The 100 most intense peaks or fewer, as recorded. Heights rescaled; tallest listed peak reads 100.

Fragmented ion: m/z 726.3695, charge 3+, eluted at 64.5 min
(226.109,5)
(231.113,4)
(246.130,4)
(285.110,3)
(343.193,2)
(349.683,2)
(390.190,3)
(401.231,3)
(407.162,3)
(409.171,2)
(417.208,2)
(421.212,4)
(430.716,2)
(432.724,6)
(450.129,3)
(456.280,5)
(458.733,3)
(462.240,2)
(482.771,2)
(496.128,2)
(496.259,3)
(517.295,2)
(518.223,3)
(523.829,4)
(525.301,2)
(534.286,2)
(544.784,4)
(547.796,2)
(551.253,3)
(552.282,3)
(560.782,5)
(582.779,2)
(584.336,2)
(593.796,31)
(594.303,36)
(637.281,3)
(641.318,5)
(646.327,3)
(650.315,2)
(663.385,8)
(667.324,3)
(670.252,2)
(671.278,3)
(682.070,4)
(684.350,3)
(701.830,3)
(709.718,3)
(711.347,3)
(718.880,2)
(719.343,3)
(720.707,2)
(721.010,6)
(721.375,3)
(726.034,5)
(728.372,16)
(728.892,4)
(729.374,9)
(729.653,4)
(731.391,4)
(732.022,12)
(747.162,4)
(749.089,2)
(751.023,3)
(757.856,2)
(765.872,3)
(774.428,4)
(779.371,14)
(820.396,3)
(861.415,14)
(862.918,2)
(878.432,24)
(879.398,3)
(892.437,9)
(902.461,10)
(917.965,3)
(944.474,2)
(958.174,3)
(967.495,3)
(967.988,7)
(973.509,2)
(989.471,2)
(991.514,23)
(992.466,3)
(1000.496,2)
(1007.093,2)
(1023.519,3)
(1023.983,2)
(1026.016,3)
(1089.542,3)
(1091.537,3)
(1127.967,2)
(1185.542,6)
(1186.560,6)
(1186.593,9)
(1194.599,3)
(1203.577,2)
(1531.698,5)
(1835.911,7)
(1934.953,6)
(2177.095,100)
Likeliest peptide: DKVISEGYVPPIHDFTMTK, 0.90
Chemical formula: C99H153N23O30S
Calculated mass: 2176.0874 Da
Mass error: -0.4 ppm
Explained intensity: 44%
Bonds covered: 7 of 18
Residues the ladder does not order: D1-K2, S5-Y8, P11-I12, H13-K19
What each peak is: 343.193 = b3 | 456.280 = b4 | 462.240 = y4-H2O | 496.259 = b9^2+ | 525.301 = b5-H2O | 544.784 = b10^2+ | 593.796 = y10^2+ | 594.303 = y10^2+ 13C | 711.347 = int. PIHDFT | 720.707 = parent-NH3^3+ | 861.415 = y15^2+ | 879.398 = y7 | 892.437 = b8 | 917.965 = y16^2+ | 967.495 = y17^2+ | 973.509 = b9-H2O | 991.514 = b9 | 1089.542 = y9 | 1186.593 = y10 | 2177.095 = parent

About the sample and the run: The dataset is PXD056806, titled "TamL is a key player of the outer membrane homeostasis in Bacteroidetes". Sample from Flavobacterium johnsoniae. Sample details: medium: CYE medium. Cleavage enzyme: trypsin. The mass spectrometer used for acquisition was timsTOF Pro.